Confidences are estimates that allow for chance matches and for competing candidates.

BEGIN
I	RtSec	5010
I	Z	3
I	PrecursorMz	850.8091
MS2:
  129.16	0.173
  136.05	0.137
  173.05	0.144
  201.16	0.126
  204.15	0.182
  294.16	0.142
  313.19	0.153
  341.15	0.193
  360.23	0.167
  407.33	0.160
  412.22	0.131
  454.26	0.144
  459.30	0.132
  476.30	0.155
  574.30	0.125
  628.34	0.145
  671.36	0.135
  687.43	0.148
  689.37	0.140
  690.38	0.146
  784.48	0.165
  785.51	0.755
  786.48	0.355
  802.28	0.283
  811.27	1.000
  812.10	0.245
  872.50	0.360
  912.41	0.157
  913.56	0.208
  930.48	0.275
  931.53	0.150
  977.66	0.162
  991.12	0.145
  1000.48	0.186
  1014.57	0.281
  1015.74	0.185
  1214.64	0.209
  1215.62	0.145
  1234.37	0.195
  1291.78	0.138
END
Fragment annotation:
204.15: y2 +GK
360.23: y4 +GV
459.30: y5 +V
294.16: y6^2 +Q
785.51: y8 +PT
913.56: y9 +Q
1014.57: y10 +T
1214.64: y12 +SL
811.27: y16^2
173.05: b2 +TA
689.37: b8
930.48: b10 +LQ
129.16: y1-H2O
313.19: b4-H2O
412.22: b5-H2O
784.48: b9-H2O
912.41: b10-H2O
671.36: b8-H2O or y7-NH3
786.48: y8 isotope
1015.74: y10 isotope
1215.62: y12 isotope
Best hit: TAASVTSALQPPVISLTQPTQVGVGK - probable, 90%
PTMs: none; Chemical formula: C112H192N30O37; Theoretical neutral mass: 2549.4065 Da; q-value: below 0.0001; Taxon: Mus musculus; Order not shown by the fragments: T1-A2, A3-A8, L9-Q10, P11-I14, S15-L16, P19-T20, G23-V24, G25-K26

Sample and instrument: Sample from Mus musculus. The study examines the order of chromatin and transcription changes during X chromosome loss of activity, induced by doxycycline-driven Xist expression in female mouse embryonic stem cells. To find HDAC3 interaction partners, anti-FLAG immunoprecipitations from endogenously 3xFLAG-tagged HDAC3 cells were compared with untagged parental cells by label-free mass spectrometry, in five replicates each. Recorded for this sample: strain: TX1072 female embryonic stem cell line or derived clone; material: embryonic stem cell nuclear extract; extract: anti-FLAG immunoprecipitation, on-bead digest. The proteins had been digested by trypsin. Spectra from Orbitrap Fusion, fragmentation method HCD. Expect fragment mass errors of up to 0.5 m/z.